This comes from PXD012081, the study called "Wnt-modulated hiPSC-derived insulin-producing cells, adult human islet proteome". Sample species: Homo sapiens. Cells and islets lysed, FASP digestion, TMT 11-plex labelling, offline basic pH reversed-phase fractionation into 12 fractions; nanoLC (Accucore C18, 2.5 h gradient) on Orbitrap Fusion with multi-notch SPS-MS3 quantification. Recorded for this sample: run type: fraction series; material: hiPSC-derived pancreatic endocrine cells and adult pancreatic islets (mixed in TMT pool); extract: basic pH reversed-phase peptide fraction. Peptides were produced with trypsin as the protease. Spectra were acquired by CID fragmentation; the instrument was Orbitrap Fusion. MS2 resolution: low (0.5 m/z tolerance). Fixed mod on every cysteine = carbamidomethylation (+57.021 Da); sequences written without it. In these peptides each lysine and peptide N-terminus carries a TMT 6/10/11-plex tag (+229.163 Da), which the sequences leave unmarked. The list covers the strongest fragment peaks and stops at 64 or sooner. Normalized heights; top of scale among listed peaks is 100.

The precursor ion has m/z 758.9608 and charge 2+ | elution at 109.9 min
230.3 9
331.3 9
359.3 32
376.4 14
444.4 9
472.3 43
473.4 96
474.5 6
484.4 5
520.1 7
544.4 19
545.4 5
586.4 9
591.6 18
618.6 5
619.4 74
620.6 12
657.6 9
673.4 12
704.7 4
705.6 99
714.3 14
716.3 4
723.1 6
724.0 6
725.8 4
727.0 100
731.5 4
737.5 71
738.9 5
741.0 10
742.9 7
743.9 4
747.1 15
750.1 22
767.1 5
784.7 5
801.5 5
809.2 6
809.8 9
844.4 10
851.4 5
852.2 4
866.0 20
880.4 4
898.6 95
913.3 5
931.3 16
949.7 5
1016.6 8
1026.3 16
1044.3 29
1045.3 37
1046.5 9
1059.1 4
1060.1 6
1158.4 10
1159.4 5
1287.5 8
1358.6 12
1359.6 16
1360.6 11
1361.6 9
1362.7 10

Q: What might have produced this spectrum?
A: EIFPQSLPK (prob. 99%)

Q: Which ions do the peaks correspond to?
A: 331.3 -> a1, 359.3 -> b1, 376.4 -> y1, 444.4 -> a2, 472.3 -> b2, 473.4 -> y2, 474.5 -> y2 isotope, 586.4 -> y3, 591.6 -> a3, 619.4 -> b3, 620.6 -> b3 isotope, 673.4 -> y4, 716.3 -> b4, 750.1 -> prec-H2O++, 801.5 -> y5, 844.4 -> b5, 880.4 -> y6-H2O, 898.6 -> y6, 913.3 -> b6-H2O, 1016.6 -> a7, 1045.3 -> y7, 1046.5 -> y7 isotope